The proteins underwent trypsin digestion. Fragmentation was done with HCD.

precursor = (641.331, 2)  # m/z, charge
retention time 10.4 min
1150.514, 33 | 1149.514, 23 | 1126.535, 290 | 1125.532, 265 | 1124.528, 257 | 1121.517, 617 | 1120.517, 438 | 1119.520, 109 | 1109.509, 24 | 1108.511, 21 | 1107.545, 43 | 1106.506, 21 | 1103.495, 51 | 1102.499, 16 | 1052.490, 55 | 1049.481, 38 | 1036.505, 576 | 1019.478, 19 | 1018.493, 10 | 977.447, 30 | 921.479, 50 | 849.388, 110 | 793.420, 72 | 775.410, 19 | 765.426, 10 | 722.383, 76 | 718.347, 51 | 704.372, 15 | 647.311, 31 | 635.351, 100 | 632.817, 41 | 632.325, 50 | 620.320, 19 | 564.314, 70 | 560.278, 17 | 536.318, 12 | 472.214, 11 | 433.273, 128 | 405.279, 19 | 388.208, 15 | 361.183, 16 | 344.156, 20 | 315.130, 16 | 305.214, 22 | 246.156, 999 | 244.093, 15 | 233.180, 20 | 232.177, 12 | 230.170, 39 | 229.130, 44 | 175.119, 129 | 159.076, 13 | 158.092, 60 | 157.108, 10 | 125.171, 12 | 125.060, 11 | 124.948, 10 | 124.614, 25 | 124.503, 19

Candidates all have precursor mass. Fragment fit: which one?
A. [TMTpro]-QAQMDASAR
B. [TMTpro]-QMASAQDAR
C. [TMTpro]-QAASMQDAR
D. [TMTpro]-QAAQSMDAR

The answer is B.

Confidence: 0.99
Matched peaks: y2 at 246.16; b7 at 1036.51; y1 at 175.12; b1 at 433.27; y8 at 849.39; b3 at 635.35; b4 at 722.38; b5 at 793.42; b2 at 564.31; y1-NH3 at 158.09; y7 at 718.35; precursor-H2O++ at 632.33; b6 at 921.48; y2-NH3 at 229.13; b8 at 1107.55; precursor-NH3++ at 632.82; y6 at 647.31; whole tag at 305.21; y3-NH3 at 344.16; b5-H2O at 775.41; b7-NH3 at 1019.48; a1 at 405.28; y5 at 560.28; int. AQD at 315.13; y3 at 361.18; int. QD at 244.09; b4-H2O at 704.37; int. AS at 159.08; a2 at 536.32; y4-NH3 at 472.21; b7-H2O at 1018.49; y1-H2O at 157.11; a5 at 765.43